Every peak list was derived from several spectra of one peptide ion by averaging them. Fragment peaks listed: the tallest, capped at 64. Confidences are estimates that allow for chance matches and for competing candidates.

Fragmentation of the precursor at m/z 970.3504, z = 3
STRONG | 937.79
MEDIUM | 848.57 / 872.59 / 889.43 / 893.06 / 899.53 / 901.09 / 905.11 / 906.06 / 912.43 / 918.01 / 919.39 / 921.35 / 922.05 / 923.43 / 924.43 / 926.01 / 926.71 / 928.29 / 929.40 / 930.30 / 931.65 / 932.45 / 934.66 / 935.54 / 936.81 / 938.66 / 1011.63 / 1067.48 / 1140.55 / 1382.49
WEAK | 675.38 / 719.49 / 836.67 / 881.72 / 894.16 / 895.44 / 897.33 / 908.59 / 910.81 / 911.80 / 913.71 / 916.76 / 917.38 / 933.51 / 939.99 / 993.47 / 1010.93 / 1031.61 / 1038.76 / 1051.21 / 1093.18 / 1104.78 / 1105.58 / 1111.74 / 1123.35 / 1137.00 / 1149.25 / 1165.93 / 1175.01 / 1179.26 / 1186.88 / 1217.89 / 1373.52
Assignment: EGM[+15.9949]EVLS[+79.9663]S[+79.9663]DEEEEEEYEEDNTLK
Confidence: 0.90
Mods: oxidation on M3, phosphorylation on S7 and phosphorylation on S8
Chemical formula: C111H171N25O60P2S
Intensity explained: 24%
From protein: Acidic leucine-rich nuclear phosphoprotein 32-related protein (PF14_0257, Q8ILI6)
Protein positions: 168-190
Order taken from the database: E1-L6, S7-E11, E18-D19, N20-K23
Fragment annotation:
- 675.38: b6
- 719.49: y6
- 836.67: b14-H3PO4^2
- 848.57: y7
- 901.09: b15-H3PO4^2
- 937.79: precursor-H3PO4^3
- 993.47: y8-H2O
- 1011.63: y8
- 1031.61: b16^2
- 1111.74: b18-H3PO4^2
- 1140.55: y9
- 1217.89: b19^2
- 1382.49: b11

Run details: The sample under study is from Plasmodium falciparum. How were the ions fragmented? By CID. Fragment m/z values are accurate only to about 0.5.